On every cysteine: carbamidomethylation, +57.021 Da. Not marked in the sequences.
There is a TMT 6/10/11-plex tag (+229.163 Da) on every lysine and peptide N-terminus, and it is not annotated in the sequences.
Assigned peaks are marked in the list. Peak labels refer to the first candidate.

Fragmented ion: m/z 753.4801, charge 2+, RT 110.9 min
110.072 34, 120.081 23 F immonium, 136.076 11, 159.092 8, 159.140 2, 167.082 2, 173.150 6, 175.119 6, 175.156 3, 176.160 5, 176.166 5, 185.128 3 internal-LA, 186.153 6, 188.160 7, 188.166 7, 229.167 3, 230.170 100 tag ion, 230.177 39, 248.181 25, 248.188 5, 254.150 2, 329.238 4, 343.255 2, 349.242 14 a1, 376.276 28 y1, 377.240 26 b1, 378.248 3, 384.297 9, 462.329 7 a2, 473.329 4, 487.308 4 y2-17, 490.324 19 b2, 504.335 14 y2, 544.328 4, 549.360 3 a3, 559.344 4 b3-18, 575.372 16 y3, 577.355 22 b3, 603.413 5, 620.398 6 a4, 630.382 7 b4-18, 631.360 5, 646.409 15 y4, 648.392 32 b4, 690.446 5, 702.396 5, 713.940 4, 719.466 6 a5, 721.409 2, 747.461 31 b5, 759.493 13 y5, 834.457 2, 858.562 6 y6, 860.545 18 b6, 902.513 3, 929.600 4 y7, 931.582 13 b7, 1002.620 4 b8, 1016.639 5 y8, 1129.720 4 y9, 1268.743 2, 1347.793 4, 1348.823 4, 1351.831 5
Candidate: FLSAVLAAQK
Est. probability: 0.99
Modified residues: only the fixed ones; Formula: C65[13C]8H122N14[15N]2O17; Share of listed intensity explained: 64%; Cleavages seen: 9 of 9; Protein's organism: Homo sapiens

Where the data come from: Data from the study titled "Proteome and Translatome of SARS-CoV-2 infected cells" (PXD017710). Sample source (organism): Homo sapiens. Experimental condition: run type: fraction series; material: cells; fraction: 8. Proteolysis: trypsin. Spectra from Q Exactive HF, fragmentation method HCD.